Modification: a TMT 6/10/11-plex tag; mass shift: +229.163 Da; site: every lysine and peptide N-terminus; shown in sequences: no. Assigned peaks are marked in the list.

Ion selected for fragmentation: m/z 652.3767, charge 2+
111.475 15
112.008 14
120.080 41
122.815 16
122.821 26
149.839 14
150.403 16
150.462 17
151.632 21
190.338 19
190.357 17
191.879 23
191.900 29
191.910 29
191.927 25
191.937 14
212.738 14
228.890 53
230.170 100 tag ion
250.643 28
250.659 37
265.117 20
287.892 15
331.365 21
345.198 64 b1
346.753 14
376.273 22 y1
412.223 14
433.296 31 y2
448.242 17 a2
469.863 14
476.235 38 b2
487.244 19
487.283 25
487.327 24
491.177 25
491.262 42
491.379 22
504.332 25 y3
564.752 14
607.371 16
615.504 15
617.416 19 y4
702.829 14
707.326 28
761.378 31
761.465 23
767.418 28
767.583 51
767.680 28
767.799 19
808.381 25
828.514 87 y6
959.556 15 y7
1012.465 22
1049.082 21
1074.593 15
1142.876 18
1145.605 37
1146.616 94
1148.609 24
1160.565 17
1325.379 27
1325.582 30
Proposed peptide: DMPNLAGK, probability 99%
PTMs: only the fixed ones
Formula: C51[13C]8H100N12[15N]2O16S
Theoretical neutral mass: 1302.7372 Da
Mass error: +1.3 ppm
Matched intensity: 24%
Cleavages seen: 6 of 7
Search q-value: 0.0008
Precursor neutral mass: 1302.739 Da

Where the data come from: Sample species: Lacticaseibacillus rhamnosus. Experimental condition: strain: BS-Pro-8 (KCTC 15876BP); material: bacterial vesicles (extracellular vesicles and cell-derived vesicles, pooled); method: TMT 6-plex, nano-LC C18, Orbitrap Exploris 480; tmt channels: extracellular vesicles and cell-derived vesicles. The proteins underwent trypsin digestion. Dissociation method: HCD.